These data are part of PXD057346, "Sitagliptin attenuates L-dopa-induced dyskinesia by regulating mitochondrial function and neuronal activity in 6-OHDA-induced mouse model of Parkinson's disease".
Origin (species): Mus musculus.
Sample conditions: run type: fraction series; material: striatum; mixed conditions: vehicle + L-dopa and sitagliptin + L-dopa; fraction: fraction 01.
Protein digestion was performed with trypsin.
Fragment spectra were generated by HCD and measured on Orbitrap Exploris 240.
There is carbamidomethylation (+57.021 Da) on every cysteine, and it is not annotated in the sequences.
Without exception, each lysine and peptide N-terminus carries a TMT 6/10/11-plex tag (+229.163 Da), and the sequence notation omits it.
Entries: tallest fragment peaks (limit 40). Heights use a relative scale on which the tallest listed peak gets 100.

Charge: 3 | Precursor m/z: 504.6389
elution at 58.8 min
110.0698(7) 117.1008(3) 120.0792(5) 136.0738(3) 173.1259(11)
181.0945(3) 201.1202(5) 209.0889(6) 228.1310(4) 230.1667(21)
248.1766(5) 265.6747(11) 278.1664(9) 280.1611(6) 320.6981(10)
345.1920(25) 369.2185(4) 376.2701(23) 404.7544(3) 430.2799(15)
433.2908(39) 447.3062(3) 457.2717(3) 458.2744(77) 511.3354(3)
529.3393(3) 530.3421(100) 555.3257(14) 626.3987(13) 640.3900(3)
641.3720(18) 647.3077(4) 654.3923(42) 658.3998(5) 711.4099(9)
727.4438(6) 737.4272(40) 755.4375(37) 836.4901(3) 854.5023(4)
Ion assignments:
y1: 376.2701
y2: 433.2908
y3: 530.3421
y3++: 265.6747
y4: 658.3998
b1: 345.1920
b2: 458.2744
b3: 555.3257
b4: 654.3923
b5: 755.4375
b6: 854.5023
y4-H2O: 640.3900
y4-NH3: 641.3720
b5-H2O: 737.4272
b6-H2O: 836.4901
a2: 430.2799
a4: 626.3987
a5: 727.4438
internal VT-CO: 173.1259
internal VT: 201.1202
internal VQ: 228.1310
intact tag: 230.1667
Peptide: DIPVTVQPGK (almost certain)
Calculated mass: 1510.9125 Da
Mass error: -11.6 ppm
Share of listed intensity explained: 85%
Bonds covered: 9 of 9
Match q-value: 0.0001